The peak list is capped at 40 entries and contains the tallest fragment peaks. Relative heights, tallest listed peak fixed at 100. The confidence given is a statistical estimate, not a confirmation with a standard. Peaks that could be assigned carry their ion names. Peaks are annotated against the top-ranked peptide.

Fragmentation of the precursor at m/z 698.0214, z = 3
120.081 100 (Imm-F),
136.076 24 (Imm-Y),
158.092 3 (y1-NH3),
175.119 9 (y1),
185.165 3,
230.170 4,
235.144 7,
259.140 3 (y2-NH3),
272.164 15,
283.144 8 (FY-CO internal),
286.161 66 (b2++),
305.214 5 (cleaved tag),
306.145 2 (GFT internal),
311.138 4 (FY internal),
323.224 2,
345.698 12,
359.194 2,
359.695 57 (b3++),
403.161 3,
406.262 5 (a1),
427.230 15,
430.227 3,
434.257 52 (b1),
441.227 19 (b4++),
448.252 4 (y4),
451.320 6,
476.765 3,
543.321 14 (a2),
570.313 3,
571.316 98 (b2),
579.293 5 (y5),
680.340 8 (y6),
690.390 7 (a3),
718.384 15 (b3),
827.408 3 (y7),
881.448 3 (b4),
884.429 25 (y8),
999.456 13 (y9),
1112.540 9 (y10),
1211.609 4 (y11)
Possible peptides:
1. [TMTpro]-EHFYVIDGFTMTATR | 99%
Modifications: a TMTpro tag on the N-terminus | Calculated monoisotopic mass: 2091.0420 Da | Mass error: +0.2 ppm | Cleavages seen: 12 of 14 | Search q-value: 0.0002 | Measured neutral mass: 2091.042 Da | Order not shown by the fragments: T12-T14

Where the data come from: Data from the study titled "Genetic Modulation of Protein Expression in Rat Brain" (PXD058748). The sample comes from Rattus norvegicus. Sample details: material: whole brain. The digestion used trypsin. Instrument = Orbitrap Fusion; fragmentation = HCD.